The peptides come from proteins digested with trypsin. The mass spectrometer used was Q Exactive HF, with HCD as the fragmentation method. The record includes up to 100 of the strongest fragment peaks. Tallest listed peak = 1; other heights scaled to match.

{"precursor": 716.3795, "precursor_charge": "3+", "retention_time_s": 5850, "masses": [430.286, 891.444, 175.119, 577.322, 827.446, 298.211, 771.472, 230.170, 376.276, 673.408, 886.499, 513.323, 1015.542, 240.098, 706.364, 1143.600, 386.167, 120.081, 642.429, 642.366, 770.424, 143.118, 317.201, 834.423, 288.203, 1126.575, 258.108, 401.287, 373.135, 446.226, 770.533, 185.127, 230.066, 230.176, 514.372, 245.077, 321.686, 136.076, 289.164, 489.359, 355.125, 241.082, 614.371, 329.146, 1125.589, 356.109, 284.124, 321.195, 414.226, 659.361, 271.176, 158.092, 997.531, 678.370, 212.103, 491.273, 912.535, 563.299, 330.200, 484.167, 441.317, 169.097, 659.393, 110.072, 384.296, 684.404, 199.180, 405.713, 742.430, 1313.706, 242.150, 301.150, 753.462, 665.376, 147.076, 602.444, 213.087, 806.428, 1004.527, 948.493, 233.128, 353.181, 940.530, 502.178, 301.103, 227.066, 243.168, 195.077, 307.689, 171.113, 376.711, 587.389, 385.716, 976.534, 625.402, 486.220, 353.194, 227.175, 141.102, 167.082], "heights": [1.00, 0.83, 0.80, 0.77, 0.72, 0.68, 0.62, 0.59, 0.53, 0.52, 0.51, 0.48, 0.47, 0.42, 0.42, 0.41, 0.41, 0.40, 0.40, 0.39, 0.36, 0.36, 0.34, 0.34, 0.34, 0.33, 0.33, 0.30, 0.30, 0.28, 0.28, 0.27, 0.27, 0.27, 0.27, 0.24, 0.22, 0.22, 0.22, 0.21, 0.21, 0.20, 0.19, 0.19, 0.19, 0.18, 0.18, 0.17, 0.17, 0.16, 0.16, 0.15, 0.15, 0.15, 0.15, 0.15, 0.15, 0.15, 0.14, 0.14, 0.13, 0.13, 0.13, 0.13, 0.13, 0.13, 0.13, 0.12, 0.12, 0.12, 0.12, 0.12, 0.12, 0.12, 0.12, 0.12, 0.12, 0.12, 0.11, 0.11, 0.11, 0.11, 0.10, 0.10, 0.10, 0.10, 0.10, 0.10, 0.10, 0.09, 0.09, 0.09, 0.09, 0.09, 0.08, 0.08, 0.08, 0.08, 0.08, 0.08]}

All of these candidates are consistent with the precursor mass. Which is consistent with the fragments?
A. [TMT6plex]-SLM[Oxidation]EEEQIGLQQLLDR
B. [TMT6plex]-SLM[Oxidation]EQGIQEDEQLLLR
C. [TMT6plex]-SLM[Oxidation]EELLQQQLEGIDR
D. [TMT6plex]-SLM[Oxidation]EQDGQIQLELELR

B

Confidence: almost certain
Annotation: 158.092 = y1-NH3, 175.119 = y1, 230.170 = intact tag, 271.176 = y2-NH3, 288.203 = y2, 317.201 = b1, 355.125 = internal QED-H2O, 373.135 = internal QED, 401.287 = y3, 430.286 = b2, 486.220 = internal IQED, 502.178 = internal QEDE, 513.323 = b3-CH4SO, 514.372 = y4, 563.299 = y9-H2O^2, 577.322 = b3, 625.402 = y5-NH3, 642.366 = b4-CH4SO, 642.429 = y5, 678.370 = a4, 706.364 = b4, 753.462 = y6-H2O, 770.424 = b5-CH4SO, 771.472 = y6, 806.428 = a5, 827.446 = b6-CH4SO, 834.423 = b5, 886.499 = y7, 891.444 = b6, 940.530 = b7-CH4SO, 976.534 = a7, 997.531 = y8-H2O, 1004.527 = b7, 1015.542 = y8, 1125.589 = y9-H2O, 1126.575 = y9-NH3, 1143.600 = y9, 1313.706 = y11